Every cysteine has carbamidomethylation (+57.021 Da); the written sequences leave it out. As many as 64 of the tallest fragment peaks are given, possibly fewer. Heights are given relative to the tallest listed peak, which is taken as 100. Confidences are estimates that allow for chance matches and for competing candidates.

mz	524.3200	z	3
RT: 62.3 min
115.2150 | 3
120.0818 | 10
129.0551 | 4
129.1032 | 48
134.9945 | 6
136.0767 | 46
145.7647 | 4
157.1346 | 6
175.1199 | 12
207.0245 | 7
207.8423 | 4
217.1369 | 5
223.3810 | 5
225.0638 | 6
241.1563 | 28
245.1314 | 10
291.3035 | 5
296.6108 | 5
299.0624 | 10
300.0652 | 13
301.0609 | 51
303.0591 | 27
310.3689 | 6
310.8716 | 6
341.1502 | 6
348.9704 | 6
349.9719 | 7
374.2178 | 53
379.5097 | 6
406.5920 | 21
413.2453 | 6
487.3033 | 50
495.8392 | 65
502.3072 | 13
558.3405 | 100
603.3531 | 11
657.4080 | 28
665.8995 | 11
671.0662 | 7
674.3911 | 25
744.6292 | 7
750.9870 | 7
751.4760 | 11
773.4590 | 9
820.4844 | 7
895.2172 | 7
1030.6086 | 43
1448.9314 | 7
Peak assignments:
mz,ion
175.1199,y1
374.2178,y3
487.3033,y4
558.3405,y5
657.4080,y6
1030.6086,y9
413.2453,b4
751.4760,b7
502.3072,KPLY internal
136.0767,Y immonium
Top hit: [+42.0106]-IVGTKPLYVALAQR
Chance of being right: 99%
Elemental formula: C73H123N19O19 | Monoisotopic mass: 1569.9243 Da | Mass error: +8.8 ppm | Explained intensity: 43% | Source protein: Polyadenylate-binding protein 1-like (PABPC1L, Q4VXU2) | Species: Homo sapiens | Precursor neutral mass: 1569.938 Da

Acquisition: The sample was prepared from Homo sapiens. Peptides were generated by digestion with trypsin. Precursors were fragmented using HCD.